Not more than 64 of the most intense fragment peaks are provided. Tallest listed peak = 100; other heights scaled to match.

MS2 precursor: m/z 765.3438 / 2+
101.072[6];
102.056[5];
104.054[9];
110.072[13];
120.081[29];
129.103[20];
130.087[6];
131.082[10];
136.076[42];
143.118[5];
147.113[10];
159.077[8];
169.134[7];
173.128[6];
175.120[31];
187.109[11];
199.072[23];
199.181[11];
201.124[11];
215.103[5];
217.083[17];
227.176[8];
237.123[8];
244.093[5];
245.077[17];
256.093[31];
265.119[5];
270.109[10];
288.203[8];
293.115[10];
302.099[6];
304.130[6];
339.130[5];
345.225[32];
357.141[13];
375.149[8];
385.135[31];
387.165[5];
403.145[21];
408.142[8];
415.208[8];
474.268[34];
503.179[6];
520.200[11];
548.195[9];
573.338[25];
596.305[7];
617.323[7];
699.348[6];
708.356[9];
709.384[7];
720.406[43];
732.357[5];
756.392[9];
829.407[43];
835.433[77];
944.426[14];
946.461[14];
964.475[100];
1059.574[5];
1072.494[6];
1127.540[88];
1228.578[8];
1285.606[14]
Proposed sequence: (fo)-DTGTYEDFVEGLR [0.70] or DT(fo)GTYEDFVEGLR [0.10] or DTGT(fo)YEDFVEGLR [0.05]
Localization is not certain.
Protein: Myosin light chain 3 (MYL3, P08590)
Protein positions: 126-138
Fragment ions, taking the likeliest candidate: 175.120 y1, 288.203 y2, 345.225 y3, 474.268 y4, 573.338 y5, 720.406 y6, 835.433 y7, 964.475 y8, 1127.540 y9, 1228.578 y10, 1285.606 y11, 245.077 b2, 302.099 b3, 403.145 b4, 946.461 y8-H2O, 385.135 b4-H2O, 548.195 b5-H2O, 217.083 a2, 375.149 a4, 131.082 TG-CO internal, 159.077 TG internal, 237.123 TY-CO internal, 265.119 TY internal, 293.115 YE internal, 408.142 YED internal, 102.056 imm(E), 120.081 imm(F), 136.076 imm(Y)

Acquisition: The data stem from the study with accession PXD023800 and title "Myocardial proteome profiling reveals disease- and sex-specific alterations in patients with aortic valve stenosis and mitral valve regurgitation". The sample derives from Homo sapiens. SDS lysis, bead homogenisation, SP3 clean-up, trypsin/LysC digestion, StageTips; pooled peptide reference; nanoLC C18 200-min gradient; Q Exactive HF-X Top20 DDA (reference) or Orbitrap Fusion (individual samples); label-free. The sample: run type: pooled QC; method: Q Exactive HF-X, label-free data-dependent acquisition, unfractionated. The protease used was trypsin. Fragmentation method: HCD.